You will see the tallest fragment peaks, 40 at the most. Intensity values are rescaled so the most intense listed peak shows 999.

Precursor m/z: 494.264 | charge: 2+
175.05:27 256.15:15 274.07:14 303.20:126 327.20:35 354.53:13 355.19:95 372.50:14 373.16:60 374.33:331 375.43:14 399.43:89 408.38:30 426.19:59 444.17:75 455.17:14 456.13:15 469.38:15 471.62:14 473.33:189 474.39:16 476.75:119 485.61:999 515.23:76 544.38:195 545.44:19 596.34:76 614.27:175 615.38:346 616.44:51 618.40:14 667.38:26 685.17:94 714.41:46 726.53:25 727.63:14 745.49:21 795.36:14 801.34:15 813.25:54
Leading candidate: GDTVAAVAQR 0.99
PTMs: none | Molecular formula: C40H70N14O15 | Cleavages seen: 8 of 9 | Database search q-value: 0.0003 | Organism: Oryza sativa | Neutral mass: 986.513 Da | Order taken from the database: G1-D2
Peaks accounted for: y1 at 175.05 | y2 at 303.20 | b4-H2O at 355.19 | b4 at 373.16 | y3 at 374.33 | y3 13C at 375.43 | y8-H2O++ at 399.43 | y8++ at 408.38 | b5-H2O at 426.19 | b5 at 444.17 | y4 at 473.33 | y4 13C at 474.39 | prec-H2O++ at 485.61 | b6 at 515.23 | y5 at 544.38 | y5 13C at 545.44 | b7-H2O at 596.34 | b7 at 614.27 | y6 at 615.38 | y6 13C at 616.44 | b8-H2O at 667.38 | b8 at 685.17 | y7 at 714.41

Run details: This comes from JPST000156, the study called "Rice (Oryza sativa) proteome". This sample is of Oryza sativa origin. Experimental condition: material: undifferentiated cultured cells; extract: tryptic digest. For digestion, trypsin was used. Instrument of acquisition: LTQ Orbitrap. Fragment m/z values are accurate only to about 0.5.